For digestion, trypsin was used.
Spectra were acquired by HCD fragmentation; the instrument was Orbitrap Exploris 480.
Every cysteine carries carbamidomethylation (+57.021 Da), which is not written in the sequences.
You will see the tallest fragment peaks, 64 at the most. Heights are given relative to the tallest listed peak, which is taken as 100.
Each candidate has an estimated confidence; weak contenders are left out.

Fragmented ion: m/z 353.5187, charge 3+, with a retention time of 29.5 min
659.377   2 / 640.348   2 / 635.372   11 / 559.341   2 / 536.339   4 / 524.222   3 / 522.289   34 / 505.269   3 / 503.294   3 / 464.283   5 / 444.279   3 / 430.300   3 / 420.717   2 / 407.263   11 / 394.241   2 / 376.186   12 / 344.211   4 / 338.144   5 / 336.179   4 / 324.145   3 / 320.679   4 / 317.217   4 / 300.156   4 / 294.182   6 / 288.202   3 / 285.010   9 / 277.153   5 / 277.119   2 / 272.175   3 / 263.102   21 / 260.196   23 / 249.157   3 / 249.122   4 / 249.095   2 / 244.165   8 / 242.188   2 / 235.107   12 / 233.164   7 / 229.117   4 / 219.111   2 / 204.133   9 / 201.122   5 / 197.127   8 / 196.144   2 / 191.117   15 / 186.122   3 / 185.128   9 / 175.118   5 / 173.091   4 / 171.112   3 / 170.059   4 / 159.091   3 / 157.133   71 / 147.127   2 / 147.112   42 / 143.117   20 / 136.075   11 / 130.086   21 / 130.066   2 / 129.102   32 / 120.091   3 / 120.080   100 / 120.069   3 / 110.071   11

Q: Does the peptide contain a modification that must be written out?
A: None to report.

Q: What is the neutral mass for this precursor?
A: Neutral mass: 1057.534 Da; formula: (m/z − 1.00728) × 3.

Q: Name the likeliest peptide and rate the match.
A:
* AFAEHWLGK (prob. 0.99)

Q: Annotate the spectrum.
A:
mz,ion
110.071,imm. H
120.080,imm. F
129.102,y1-18
130.086,y1-17
147.112,y1
159.091,imm. W
186.122,y2-18
191.117,a2
204.133,y2
219.111,b2
317.217,y3
320.679,y5(2+)
338.144,AEH internal
420.717,y7(2+)
503.294,y4
524.222,AEHW internal
640.348,y5